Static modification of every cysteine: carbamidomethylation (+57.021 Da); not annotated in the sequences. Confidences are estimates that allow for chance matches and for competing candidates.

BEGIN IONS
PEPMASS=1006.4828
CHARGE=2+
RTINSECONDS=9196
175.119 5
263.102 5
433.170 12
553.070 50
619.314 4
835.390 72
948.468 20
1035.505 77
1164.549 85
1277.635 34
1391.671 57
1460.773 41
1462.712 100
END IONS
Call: FDSTVANLQ[+0.9840]SISENSTAAR - secure, 99%
Elemental formula: C83H134N24O34 | Matched intensity: 84% | From protein: Flagellin (fliC, Q88ES5) | Position in protein: 625-643 | Organism: Pseudomonas putida | Neutral mass: 2010.951 Da | Residues the ladder does not order: F1-D2, S3-V5, S12-E13, N14-A18
Matched peaks:
y1: 175.119
b2: 263.102
b4-H2O: 433.170
y6: 619.314
y8: 835.390
y9: 948.468
y10: 1035.505
y11: 1164.549
y12: 1277.635
y13: 1391.671
y14: 1462.712

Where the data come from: The sample was obtained from Pseudomonas putida KT2440. Conditions of this sample: strain: PaW85 (KT2440 isogenic); material: whole cells; genotype: rluA deletion; medium: M9 glucose + casamino acids; time: mid-log phase. Proteins were cut into peptides with trypsin. Spectra from LTQ Orbitrap XL.